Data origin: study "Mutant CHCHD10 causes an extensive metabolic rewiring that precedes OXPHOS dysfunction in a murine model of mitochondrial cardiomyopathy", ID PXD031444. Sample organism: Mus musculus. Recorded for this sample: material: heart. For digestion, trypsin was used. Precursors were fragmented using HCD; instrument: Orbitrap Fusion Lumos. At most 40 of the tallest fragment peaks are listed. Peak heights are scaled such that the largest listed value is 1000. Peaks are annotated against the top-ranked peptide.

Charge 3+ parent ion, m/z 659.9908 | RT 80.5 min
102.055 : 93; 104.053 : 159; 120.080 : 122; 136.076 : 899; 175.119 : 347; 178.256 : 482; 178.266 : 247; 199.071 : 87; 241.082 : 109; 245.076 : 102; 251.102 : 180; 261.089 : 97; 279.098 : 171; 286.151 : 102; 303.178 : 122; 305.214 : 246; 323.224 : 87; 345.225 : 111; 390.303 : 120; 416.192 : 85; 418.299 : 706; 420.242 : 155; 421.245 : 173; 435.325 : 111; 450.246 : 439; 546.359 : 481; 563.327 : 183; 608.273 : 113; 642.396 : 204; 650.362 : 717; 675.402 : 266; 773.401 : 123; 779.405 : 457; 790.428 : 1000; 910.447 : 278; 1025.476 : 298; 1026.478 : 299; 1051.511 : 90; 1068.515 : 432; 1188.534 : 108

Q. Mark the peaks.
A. immonium E at 102.055; immonium M at 104.053; immonium F at 120.080; immonium Y at 136.076; y1 at 175.119; internal-ED at 245.076; internal-DY-CO at 251.102; internal-ME at 261.089; internal-DY at 279.098; y2-NH3 at 286.151; y2 at 303.178; cleaved tag at 305.214; a1 at 390.303; b1 at 418.299; y3 at 450.246; b2 at 546.359; y4 at 563.327; y5 at 650.362; b3 at 675.402; b4-NH3 at 773.401; y6 at 779.405; b4 at 790.428; y7 at 910.447; y8 at 1025.476; y8 M+1 at 1026.478; b6 at 1068.515; y9 at 1188.534

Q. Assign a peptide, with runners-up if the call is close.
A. (tmtpro)-LQEDYDMESLFQR, 99%

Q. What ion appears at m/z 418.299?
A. The ion b1 accounts for m/z 418.299: the first residue (L), charge 1+.

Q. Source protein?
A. Leukocyte elastase inhibitor (Serpinb9, O08797), residues 274 to 286.

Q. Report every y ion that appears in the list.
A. y1, y2, y3, y4, y5, y6, y7, y8 and y9.